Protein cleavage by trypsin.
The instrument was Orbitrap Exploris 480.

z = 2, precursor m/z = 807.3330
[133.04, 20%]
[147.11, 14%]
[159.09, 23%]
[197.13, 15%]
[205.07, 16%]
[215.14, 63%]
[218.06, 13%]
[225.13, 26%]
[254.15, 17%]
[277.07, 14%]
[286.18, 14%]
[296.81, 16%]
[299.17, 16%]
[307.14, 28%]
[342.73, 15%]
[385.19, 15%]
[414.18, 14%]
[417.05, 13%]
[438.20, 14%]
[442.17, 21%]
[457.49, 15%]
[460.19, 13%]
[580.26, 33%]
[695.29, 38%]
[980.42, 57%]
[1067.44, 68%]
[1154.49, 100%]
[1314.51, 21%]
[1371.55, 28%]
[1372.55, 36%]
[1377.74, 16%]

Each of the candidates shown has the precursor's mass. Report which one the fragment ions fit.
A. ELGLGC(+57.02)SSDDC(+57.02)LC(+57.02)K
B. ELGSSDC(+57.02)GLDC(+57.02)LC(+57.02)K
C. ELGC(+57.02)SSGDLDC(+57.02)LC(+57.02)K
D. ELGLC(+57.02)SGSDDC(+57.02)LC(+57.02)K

ELGC(+57.02)SSGDLDC(+57.02)LC(+57.02)K, candidate C. Count of matched b and y ions: 6 for A, 6 for B, 10 for C and 6 for D.

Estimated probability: 99%
Explained peaks: {"133.04": "imm(C(cam))", "147.11": "y1", "215.14": "a2", "218.06": "internal GC(+57.02)", "225.13": "b2-H2O", "307.14": "y2", "460.19": "b4", "580.26": "y4", "695.29": "y5", "980.42": "y8", "1067.44": "y9", "1154.49": "y10", "1314.51": "y11", "1371.55": "y12", "1372.55": "y12 M+1"}